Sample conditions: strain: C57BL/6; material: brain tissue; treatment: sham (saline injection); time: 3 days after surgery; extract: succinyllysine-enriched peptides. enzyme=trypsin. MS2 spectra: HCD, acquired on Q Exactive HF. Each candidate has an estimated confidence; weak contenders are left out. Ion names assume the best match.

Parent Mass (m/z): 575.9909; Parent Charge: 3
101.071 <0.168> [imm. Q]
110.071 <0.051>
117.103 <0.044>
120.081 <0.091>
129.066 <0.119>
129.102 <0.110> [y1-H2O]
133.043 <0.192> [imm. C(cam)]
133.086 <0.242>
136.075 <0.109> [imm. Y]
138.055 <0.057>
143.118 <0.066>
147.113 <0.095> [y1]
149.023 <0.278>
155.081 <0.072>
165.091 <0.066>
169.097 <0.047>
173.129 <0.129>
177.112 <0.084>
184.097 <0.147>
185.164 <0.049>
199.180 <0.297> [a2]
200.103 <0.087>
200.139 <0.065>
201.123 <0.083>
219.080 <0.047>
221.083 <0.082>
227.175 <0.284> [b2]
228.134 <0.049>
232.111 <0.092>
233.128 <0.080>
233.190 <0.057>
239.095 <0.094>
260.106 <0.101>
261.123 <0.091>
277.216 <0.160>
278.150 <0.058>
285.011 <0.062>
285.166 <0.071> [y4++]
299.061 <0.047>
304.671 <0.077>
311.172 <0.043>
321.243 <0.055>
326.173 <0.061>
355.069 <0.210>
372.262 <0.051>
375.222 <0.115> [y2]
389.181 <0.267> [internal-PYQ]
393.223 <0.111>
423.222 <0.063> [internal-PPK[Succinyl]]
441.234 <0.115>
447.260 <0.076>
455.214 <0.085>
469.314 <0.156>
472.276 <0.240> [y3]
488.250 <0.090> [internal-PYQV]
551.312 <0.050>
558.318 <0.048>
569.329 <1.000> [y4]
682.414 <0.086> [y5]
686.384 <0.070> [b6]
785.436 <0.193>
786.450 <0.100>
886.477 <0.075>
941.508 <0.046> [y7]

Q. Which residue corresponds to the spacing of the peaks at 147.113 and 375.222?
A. It works out to 228.109, which fits lysine (K) with succinylation (residue mass 228.111).

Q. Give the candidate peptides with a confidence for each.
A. LLAPYQVC[Carbamidomethyl]VIPPK[Succinyl]K, almost certain